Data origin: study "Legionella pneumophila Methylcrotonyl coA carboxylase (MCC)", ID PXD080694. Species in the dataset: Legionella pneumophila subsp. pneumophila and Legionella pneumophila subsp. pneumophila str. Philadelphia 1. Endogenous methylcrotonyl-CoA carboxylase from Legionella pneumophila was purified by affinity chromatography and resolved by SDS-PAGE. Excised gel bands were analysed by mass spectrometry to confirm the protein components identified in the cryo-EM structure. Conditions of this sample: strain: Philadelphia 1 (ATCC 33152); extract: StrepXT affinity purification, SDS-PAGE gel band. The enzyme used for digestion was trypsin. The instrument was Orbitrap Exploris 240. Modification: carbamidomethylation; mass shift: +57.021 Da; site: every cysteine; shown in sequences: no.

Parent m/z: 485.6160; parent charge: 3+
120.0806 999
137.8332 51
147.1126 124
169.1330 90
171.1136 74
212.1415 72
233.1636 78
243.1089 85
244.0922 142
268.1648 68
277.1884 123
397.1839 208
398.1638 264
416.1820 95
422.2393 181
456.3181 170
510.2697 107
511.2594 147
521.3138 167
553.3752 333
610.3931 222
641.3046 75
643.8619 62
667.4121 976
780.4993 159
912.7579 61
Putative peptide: NQATIFLGGPPLVK
Certainty: 0.99
Mods: none; Chemical formula: C68H111N17O18; Monoisotopic mass: 1453.8293 Da; Share of listed intensity explained: 75%; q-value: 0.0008; From protein: Propionyl CoA carboxylase beta subunit (lpg1827, Q5ZUH1)
Fragment matches: y1+ at 147.11, y4+ at 456.32, y5+ at 553.38, y5++ at 277.19, y6+ at 610.39, y7+ at 667.41, y8+ at 780.50, b2+ at 243.11, b4-H2O+ at 397.18, b4-NH3+ at 398.16, b5-H2O+ at 510.27, int(LG) at 171.11, immonium F at 120.08